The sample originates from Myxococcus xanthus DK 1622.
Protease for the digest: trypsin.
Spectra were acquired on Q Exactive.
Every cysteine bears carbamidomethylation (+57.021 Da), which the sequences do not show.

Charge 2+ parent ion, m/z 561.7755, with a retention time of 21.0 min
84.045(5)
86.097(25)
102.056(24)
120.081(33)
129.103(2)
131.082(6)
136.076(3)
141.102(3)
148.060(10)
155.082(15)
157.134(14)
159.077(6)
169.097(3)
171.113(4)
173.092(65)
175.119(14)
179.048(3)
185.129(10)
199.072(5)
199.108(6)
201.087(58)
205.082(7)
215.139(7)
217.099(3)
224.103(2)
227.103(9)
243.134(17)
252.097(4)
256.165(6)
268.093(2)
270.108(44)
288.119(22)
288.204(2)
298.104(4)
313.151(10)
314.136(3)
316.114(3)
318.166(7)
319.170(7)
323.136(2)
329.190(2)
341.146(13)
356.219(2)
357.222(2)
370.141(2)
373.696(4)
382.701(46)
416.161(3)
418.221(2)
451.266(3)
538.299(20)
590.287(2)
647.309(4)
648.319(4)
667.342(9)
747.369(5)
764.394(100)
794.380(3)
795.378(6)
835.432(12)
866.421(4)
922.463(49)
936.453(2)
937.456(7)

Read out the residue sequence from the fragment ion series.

The precursor has m/z 561.7755 and charge 2+, which gives a neutral mass of 1121.536 Da.

The y-ion series, read from the C-terminus, with a start of 19.018 (water plus a proton):
y1 175.119: +156.101 = R
y2 288.204: +113.085 = L/I
y3 451.266: +163.062 = Y
y4 538.299: +87.033 = S
y5 667.342: +129.043 = E
y6 764.394: +97.052 = P
y7 835.432: +71.038 = A
y8 922.463: +87.031 = S
From the end of the y ladder to the whole peptide (MH+): 200.08 = a gap that fits A + E (order open)

b-ion ladder, read starting at the N-terminus, from a single proton (1.007):
b2 201.087: +200.080 = a gap that fits A + E (order open)
b3 288.119: +87.032 = S

Reading, N- to C-terminus: [200.080 Da]SAPESYLR (unresolved stretches are given as masses). I and L are not distinguished.

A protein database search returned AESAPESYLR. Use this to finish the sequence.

The gap of 200.080 is AE, calculated 200.080.
The whole peptide comes to 1121.535 Da, against 1121.536 measured.

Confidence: very strong, 99%
Ion assignments: y1 (175.12), y2 (288.20), y3 (451.27), y4 (538.30), y5 (667.34), y6 (764.39), y6++ (382.70), y7 (835.43), y7++ (418.22), y8 (922.46), b2 (201.09), b3 (288.12), y6-NH3 (747.37), y6-H2O++ (373.70), b3-H2O (270.11), b4-H2O (341.15), a2 (173.09), internal SA-CO (131.08), internal AP-CO (141.10), internal SA (159.08), internal AP (169.10), internal PE-CO (199.11), internal PE (227.10), internal PES (314.14), internal PESYL (590.29), immonium E-H2O (84.05), immonium L/I (86.10), immonium E (102.06), immonium Y (136.08)